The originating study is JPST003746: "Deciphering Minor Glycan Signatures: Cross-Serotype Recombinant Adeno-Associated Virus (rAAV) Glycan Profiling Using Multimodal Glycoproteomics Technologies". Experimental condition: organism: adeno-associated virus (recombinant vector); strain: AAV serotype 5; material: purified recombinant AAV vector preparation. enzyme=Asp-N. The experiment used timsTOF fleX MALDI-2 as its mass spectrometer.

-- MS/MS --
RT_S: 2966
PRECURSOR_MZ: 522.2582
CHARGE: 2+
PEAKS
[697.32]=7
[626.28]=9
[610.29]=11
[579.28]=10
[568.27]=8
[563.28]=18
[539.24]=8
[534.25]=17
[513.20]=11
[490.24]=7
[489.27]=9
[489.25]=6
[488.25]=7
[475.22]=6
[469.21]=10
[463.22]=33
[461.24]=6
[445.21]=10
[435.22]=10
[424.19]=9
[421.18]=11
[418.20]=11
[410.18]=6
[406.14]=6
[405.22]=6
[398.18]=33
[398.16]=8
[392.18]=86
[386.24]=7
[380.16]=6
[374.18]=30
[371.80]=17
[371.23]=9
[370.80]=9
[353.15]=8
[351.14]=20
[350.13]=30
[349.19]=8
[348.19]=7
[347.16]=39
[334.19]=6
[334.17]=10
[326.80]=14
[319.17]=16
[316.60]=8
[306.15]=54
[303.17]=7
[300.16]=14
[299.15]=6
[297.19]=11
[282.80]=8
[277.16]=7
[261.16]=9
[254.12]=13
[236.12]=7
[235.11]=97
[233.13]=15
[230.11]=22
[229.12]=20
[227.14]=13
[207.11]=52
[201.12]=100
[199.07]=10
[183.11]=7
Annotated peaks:
a_2+: 201.12
b_2+: 229.12
y_3-H2O+: 230.11
int. AYA: 306.15
int. LYA: 348.19
b_3-H2O+: 374.18
b_3+: 392.18
int. AYAV: 405.22
a_4+: 435.22
b_4-H2O+: 445.21
b_4+: 463.22
y_6-H2O+: 563.28
b_5+: 626.28
b_6+: 697.32
Peptide call: DLYAYAVATG
Match probability: 99%
Mods: none | Elemental formula: C48H70N10O16 | Calculated mass: 1042.4971 Da | Error: +4.5 ppm | Explained intensity: 38% | Precursor neutral mass: 1042.502 Da